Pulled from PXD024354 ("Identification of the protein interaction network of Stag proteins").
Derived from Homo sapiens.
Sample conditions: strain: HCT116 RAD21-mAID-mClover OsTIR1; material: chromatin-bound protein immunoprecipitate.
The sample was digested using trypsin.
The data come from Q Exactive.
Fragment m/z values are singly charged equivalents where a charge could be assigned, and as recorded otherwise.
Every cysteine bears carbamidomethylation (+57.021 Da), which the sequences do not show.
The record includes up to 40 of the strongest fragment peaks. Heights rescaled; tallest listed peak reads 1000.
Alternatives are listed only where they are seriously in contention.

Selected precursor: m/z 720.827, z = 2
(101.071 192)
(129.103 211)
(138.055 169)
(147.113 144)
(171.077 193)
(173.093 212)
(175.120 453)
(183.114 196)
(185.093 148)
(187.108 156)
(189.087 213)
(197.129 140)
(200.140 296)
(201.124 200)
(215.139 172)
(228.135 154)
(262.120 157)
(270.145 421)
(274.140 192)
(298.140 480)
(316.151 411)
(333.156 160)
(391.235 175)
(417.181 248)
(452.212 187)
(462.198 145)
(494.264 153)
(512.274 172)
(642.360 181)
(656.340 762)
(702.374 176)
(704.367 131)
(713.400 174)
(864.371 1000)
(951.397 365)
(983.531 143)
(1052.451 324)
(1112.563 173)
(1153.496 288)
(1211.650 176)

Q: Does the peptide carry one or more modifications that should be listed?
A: The answer is no.

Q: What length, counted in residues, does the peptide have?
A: A total of 13 residues.

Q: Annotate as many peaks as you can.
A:
mz,ion
864.371,y7
175.120,y1
270.145,b3-H2O
951.397,y8
1052.451,y9
1153.496,y10
189.087,b2
171.077,b2-H2O
101.071,imm Q

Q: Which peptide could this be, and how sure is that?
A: TSVTTSPQSDMMR (0.99)

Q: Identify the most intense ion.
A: The m/z 864.371 peak is y7, meaning the last 7 residues (PQSDMMR), charge 1+.